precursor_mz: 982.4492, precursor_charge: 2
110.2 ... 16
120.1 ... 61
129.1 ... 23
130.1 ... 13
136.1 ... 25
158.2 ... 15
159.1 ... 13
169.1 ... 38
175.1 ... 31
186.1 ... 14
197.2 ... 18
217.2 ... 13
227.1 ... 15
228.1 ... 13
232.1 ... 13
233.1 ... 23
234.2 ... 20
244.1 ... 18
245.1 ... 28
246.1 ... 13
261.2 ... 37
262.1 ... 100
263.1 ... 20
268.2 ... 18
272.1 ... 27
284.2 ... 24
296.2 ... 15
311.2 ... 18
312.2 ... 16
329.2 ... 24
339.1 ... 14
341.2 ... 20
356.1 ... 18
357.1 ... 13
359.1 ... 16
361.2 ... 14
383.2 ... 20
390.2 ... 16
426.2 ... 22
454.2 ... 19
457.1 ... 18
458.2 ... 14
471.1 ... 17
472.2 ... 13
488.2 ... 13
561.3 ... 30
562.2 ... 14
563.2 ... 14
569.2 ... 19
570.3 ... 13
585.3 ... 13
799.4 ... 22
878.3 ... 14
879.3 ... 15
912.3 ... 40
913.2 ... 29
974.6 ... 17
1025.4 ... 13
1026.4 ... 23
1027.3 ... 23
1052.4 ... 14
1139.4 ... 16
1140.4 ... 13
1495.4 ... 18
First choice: ADGINPEELFAMDSAMPR [90%]
PTMs: none
Calculated mass: 1962.8815 Da
Cleavages seen: 7 of 17
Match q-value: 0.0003
Measured neutral mass: 1962.884 Da
Fragment matches: F immonium (120.1), b2-H2O (169.1), y1 (175.1), y5 (561.3), y2 (272.1), a4 (329.2), b5-NH3 (454.2), y4-NH3 (457.1), b3 (244.1), b5 (471.1), b11-H2O (1139.4), b4-H2O (339.1), y8 (878.3), y5 isotope (562.2), b11-H2O isotope (1140.4), y9 (1025.4)

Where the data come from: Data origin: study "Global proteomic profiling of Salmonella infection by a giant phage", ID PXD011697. The sample was taken from Salmonella phage SPN3US. The enzyme used for digestion was trypsin. Acquisition instrument: Orbitrap Fusion Lumos. MS2 resolution: low (0.5 m/z tolerance).